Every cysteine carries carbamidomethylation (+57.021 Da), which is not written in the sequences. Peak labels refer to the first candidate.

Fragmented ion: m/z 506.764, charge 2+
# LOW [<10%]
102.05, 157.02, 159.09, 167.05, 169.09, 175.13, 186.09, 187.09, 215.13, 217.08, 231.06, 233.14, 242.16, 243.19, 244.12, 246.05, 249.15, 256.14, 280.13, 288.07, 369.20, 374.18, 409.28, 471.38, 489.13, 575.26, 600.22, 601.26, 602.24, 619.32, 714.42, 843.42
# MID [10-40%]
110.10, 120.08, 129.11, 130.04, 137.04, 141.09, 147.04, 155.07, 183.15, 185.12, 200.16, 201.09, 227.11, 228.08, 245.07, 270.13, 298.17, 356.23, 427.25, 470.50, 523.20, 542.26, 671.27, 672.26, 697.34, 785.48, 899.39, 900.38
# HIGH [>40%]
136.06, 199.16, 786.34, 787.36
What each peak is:
y1: 185.12
y2: 298.17
y3: 427.25
y4: 542.26
y5: 671.27
y6: 786.34
y7: 899.39
b2: 227.11
y1-H2O: 167.05
y2-H2O: 280.13
b6-H2O: 697.34
a2: 199.16
y5 iso1: 672.26
y6 iso1: 787.36
y7 iso1: 900.38
Best hit: LLDEDEIR[+10.0083] (confident)
Modifications: a heavy SILAC label on R8
Bond coverage: 7 of 7
Protein: 17S U2 SnRNP complex component HTATSF1 (HTATSF1, O43719)
Location: 200-207
Organism: Homo sapiens
Measured neutral mass: 1011.513 Da
Stretches of unproven order: none

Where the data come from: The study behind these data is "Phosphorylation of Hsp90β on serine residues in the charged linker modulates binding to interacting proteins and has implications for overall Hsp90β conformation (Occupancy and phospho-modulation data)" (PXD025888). Organism: Homo sapiens. The instrument was Orbitrap Fusion. Expect fragment mass errors of up to 0.5 m/z.